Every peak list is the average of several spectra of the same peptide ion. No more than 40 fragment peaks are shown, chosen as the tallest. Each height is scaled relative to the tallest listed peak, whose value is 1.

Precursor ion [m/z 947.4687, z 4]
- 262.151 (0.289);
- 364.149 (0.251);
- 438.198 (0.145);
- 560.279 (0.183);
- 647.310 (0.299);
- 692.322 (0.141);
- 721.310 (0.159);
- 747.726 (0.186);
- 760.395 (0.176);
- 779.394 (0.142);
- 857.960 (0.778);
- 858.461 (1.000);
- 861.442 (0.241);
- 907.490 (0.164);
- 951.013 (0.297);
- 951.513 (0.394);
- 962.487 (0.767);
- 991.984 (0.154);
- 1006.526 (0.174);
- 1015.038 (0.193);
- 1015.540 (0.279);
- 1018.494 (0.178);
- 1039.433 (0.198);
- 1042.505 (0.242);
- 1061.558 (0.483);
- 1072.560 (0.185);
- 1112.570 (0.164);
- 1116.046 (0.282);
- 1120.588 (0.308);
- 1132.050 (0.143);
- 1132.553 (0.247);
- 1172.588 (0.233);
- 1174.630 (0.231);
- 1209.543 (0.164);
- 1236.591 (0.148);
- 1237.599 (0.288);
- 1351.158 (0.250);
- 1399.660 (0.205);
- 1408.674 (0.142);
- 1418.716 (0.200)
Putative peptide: AAIDSGLVDMIDLELFTGDDQVKETVAYAHAHDVK
Match probability: 60%
Peak labels:
991.984  y18++
1042.505  y19++ +T
1116.046  y20++ +F
1172.588  y21++ +L
1351.158  y24++ +DLE

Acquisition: The specimen is from Escherichia coli. Which fragmentation method? HCD.